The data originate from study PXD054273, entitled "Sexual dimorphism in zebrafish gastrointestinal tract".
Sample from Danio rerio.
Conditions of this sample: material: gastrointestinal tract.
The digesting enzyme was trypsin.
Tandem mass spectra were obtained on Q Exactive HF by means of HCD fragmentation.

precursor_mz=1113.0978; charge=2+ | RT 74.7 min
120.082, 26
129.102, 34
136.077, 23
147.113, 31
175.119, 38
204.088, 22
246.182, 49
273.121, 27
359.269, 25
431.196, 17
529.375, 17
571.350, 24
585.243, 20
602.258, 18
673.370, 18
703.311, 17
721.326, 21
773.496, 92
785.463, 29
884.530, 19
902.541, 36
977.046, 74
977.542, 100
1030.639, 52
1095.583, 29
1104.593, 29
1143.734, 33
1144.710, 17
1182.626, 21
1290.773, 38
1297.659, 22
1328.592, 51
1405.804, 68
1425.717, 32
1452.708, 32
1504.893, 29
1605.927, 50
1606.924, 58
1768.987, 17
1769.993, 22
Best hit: ASNPSYTVDFIKEPFGLIVK, probability 99%
PTMs: none; Intensity explained: 77%; Bonds covered: 14 of 19; Protein match: Lysosomal alpha-glucosidase isoform X1 (gaa2, A0A8M3AXU8); Position in protein: 236-255; Measured neutral mass: 2224.181 Da
Matched peaks: 147.113: y(1) +K; 246.182: y(2) +V; 359.269: y(3) +I; 529.375: y(5) +GL; 773.496: y(7) +PF; 902.541: y(8) +E; 1030.639: y(9) +K; 1143.734: y(10) +I; 1290.773: y(11) +F; 1405.804: y(12) +D; 1504.893: y(13) +V; 1605.927: y(14) +T; 1768.987: y(15) +Y; 977.046: y(17)++ +PS; 273.121: b(3) +ASN; 721.326: b(7); 1452.708: b(13); 129.102: y(1)-H2O; 884.530: y(8)-H2O; 602.258: b(6)-H2O; 703.311: b(7)-H2O; 1104.593: p-NH3++; 431.196: EPFG internal; 120.082: Imm-F; 136.077: Imm-Y; 977.542: y(17)++ iso1; 1606.924: y(14) iso1; 1769.993: y(15) iso1